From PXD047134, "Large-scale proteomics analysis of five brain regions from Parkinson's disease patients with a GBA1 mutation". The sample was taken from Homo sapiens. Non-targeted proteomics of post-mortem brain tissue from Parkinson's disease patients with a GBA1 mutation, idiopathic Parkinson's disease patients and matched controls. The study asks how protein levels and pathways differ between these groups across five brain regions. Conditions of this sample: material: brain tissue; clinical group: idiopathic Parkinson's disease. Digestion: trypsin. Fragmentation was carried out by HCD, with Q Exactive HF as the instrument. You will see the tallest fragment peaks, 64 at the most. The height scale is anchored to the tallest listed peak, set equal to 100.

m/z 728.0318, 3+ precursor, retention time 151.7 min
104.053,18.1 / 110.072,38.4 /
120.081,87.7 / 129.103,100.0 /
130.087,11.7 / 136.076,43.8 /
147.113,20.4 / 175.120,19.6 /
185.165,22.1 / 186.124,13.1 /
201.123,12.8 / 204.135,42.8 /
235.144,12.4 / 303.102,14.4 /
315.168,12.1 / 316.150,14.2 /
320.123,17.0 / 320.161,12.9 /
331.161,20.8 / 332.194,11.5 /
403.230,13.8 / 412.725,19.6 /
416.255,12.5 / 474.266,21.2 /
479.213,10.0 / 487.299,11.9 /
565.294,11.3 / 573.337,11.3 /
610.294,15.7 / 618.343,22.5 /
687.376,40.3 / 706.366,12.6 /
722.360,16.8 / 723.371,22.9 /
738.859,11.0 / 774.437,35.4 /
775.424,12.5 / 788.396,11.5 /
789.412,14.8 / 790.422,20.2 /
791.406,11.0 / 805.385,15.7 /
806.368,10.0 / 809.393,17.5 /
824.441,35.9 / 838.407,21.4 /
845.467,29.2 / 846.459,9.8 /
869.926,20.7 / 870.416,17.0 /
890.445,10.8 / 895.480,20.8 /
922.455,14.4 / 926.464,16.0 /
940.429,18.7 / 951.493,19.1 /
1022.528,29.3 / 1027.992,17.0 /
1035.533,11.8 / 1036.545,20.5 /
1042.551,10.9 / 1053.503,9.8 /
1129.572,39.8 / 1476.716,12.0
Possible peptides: {"KSDIYVCMISFAHNVAAQGK": "99%"}
Modifications: none | Explained intensity: 64% | Bond coverage: 17 of 19 | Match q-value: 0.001 | Source protein: Rab GDP dissociation inhibitor beta (GDI2, P50395) | Organism: Homo sapiens | Measured neutral mass: 2181.074 Da
Peak assignments:
| m/z | ion |
|---|---|
| 129.10 | y1-H2O |
| 120.08 | imm. F |
| 136.08 | imm. Y |
| 204.14 | y2 |
| 687.38 | y7 |
| 1129.57 | y11 |
| 110.07 | imm. H |
| 824.44 | y8 |
| 474.27 | y5 |
| 331.16 | b3 |
| 895.48 | y9 |
| 869.93 | y16²⁺ |
| 147.11 | y1 |
| 412.73 | y8²⁺ |
| 940.43 | b8 |
| 104.05 | imm. M |
| 809.39 | b7 |
| 722.36 | p-NH3³⁺ |
| 926.46 | y17²⁺ |
| 805.39 | b14²⁺ |
| 316.15 | int. SDI |
| 403.23 | y4 |
| 186.12 | y2-H2O |
| 201.12 | int. IS |
| 706.37 | b6 |
| 315.17 | y3-NH3 |
| 1476.72 | y14 |
| 130.09 | y1-NH3 |
| 788.40 | y15²⁺ |
| 332.19 | y3 |
| 565.29 | y11²⁺ |
| 573.34 | y6 |
| 738.86 | y14²⁺ |
| 1042.55 | y10 |
| 890.45 | b16²⁺ |
| 479.21 | int. SDIY |
| 1053.50 | b9 |